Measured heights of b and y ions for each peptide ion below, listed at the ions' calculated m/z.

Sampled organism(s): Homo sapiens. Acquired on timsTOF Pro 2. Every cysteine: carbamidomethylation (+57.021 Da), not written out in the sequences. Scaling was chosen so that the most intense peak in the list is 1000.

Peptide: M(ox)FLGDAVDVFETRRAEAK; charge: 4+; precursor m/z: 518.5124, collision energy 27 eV
408.195: 676 [b3] / 554.299: 986 [y9 2+] / 580.244: 81 [b5] / 603.833: 662 [y10 2+] / 651.281: 473 [b6] / 661.347: 1000 [y11 2+] / 710.881: 648 [y12 2+] / 746.399: 703 [y13 2+] /
749.356: 527 [b13 2+] / 803.913: 811 [y14 2+] / 832.424: 784 [y15 2+] / 962.965: 723 [b17 2+]

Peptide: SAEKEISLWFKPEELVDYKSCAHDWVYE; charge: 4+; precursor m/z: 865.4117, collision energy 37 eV
311.124: 939 [y2] / 410.192: 469 [y3] / 545.257: 482 [b5] / 596.306: 396 [b10 2+] / 658.341: 354 [b6] / 708.880: 585 [b12 2+] / 729.311: 1000 [y11 2+] / 745.373: 305 [b7] /
773.401: 677 [b13 2+] / 836.359: 835 [y13 2+] / 858.457: 573 [b8] / 894.464: 726 [b15 2+] / 919.394: 579 [y7] / 1001.512: 652 [b17 2+] / 1044.536: 342 [b9] / 1070.470: 579 [y17 2+] /
1166.457: 183 [y9] / 1190.607: 335 [b20 2+] / 1191.604: 226 [b10] / 1374.671: 512 [b23 2+]

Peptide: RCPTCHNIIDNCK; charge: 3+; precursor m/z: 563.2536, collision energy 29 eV
421.186: 600 [y3] / 463.690: 1000 [b7 2+] / 649.297: 548 [y5] / 675.270: 452 [b5] / 876.424: 304 [y7]

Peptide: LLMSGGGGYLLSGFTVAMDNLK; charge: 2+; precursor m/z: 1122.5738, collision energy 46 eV
358.216: 677 [b3] / 374.240: 1000 [y3] / 445.248: 481 [b4] / 489.267: 579 [y4] / 502.269: 767 [b5] / 616.312: 910 [b7] / 620.307: 451 [y5] / 673.334: 474 [b8] /
691.344: 271 [y6] / 790.413: 586 [y7] / 836.397: 654 [b9] / 891.460: 451 [y8] / 949.481: 248 [b10] / 1038.529: 421 [y9] / 1062.565: 203 [b11] / 1095.550: 646 [y10] /
1149.597: 834 [b12] / 1182.582: 511 [y11] / 1206.619: 654 [b13] / 1295.666: 414 [y12] / 1353.687: 180 [b14] / 1408.750: 256 [y13] / 1553.803: 707 [b16]

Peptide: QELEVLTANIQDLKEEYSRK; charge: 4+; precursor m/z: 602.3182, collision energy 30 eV
500.235: 332 [b4] / 599.304: 921 [b5] / 648.333: 637 [y10 2+] / 704.875: 437 [y11 2+] / 712.388: 389 [b6] / 761.897: 1000 [y12 2+] / 797.415: 705 [y13 2+] / 811.394: 442 [y6] /
847.939: 405 [y14 2+] / 939.489: 358 [y7] / 954.015: 421 [y16 2+] / 998.515: 595 [b9]

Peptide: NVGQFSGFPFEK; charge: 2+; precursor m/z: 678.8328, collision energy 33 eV
214.119: 339 [b2] / 271.140: 240 [b3] / 276.155: 286 [y2] / 399.199: 254 [b4] / 423.224: 222 [y3] / 520.277: 1000 [y4] / 546.267: 110 [b5] / 633.299: 176 [b6] /
667.345: 160 [y5] / 690.321: 142 [b7] / 724.366: 291 [y6] / 811.398: 313 [y7] / 837.389: 192 [b8] / 958.467: 583 [y8] / 1086.526: 213 [y9] / 1143.547: 618 [y10] /
1210.553: 149 [b11]

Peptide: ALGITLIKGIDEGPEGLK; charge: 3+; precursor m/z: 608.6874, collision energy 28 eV
355.234: 316 [b4] / 571.806: 399 [y11 2+] / 600.335: 46 [y6] / 684.890: 472 [y13 2+] / 729.378: 321 [y7] / 735.414: 812 [y14 2+] / 791.956: 477 [y15 2+] / 820.467: 376 [y16 2+] /
844.405: 372 [y8] / 867.566: 353 [b9] / 877.009: 1000 [y17 2+] / 1014.510: 615 [y10] / 1142.605: 142 [y11]

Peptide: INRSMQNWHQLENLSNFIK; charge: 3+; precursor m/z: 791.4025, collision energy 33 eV
130.602: 37 [y2 2+] / 260.197: 494 [y2] / 584.277: 1000 [b9 2+] / 603.330: 398 [y10 2+] / 648.307: 519 [b10 2+] / 671.859: 374 [y11 2+] / 704.849: 423 [b11 2+] / 764.899: 361 [y12 2+] /
769.370: 722 [b12 2+] / 835.467: 681 [y7] / 844.409: 220 [b7] / 882.934: 593 [b14 2+] / 926.450: 170 [b15 2+] / 964.510: 440 [y8] / 983.471: 282 [b16 2+] / 994.986: 523 [y16 2+] /
1030.489: 324 [b8] / 1057.005: 423 [b17 2+] / 1077.594: 701 [y9] / 1113.547: 228 [b18 2+] / 1130.058: 386 [y18 2+] / 1167.548: 320 [b9] / 1205.652: 407 [y10] / 1342.711: 137 [y11] /
1408.690: 349 [b11]

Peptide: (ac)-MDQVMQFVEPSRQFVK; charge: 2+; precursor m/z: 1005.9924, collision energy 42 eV
417.144: 1000 [b3] / 516.212: 485 [b4] / 647.253: 66 [b5] / 775.311: 338 [b6] / 861.494: 669 [y7] / 922.380: 662 [b7] / 990.537: 302 [y8] / 1021.448: 779 [b8] /
1089.605: 213 [y9] / 1150.491: 574 [b9] / 1364.732: 287 [y11] / 1495.773: 154 [y12]